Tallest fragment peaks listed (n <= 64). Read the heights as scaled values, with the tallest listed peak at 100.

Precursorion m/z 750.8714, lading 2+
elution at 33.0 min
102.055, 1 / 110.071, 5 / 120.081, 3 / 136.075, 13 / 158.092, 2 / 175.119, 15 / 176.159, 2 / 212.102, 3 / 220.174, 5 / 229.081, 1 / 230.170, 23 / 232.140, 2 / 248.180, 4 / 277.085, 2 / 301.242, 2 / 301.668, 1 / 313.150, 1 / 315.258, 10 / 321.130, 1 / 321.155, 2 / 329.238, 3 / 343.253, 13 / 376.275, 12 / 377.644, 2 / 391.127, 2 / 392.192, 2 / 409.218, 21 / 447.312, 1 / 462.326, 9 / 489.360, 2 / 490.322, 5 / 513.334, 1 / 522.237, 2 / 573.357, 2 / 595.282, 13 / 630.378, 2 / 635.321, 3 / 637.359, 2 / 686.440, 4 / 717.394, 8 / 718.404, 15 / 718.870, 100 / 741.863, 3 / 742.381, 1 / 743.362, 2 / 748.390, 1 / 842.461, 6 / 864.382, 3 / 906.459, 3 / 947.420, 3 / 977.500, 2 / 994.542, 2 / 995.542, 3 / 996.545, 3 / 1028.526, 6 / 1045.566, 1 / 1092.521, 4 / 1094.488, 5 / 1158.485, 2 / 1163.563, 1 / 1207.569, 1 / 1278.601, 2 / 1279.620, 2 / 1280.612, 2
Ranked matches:
  (tmt)-IFM(ox)GPDADAYR [99%]
Modified residues: a TMT 6/10/11-plex tag on the N-terminus and oxidation on M3
Molecular formula: C64[13C]4H102N15[15N]O20S
Theoretical neutral mass: 1499.7282 Da
Explained intensity: 72%
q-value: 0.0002
Protein: Ribosomal RNA large subunit methyltransferase E (rlmE, A0A6P1ZIQ4)
Position in protein: 152-162
Protein's organism: Oceanidesulfovibrio marinus
Explained peaks:
175.12,y1
409.22,y3
595.28,y5
864.38,y8
1158.49,y10
343.25,b1
490.32,b2
637.36,b3
906.46,b6
977.50,b7
1092.52,b8
1163.56,b9
158.09,y1-NH3
321.16,y2-NH3
392.19,y3-NH3
947.42,y9-CH4SO
1094.49,y10-CH4SO
573.36,b3-CH4SO
630.38,b4-CH4SO
842.46,b6-CH4SO
1028.53,b8-CH4SO
315.26,a1
462.33,a2
718.87,precursor-CH4SO++
741.86,precursor-H2O++
120.08,immonium F
136.08,immonium Y
230.17,cleaved tag

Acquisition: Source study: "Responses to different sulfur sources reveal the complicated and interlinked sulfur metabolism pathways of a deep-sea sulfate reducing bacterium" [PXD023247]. In terms of species, the sample is from Oceanidesulfovibrio marinus. The sample: run type: fraction series; strain: CS1; material: cells. The digestion used trypsin. Acquisition details: instrument Q Exactive Plus, fragmentation HCD.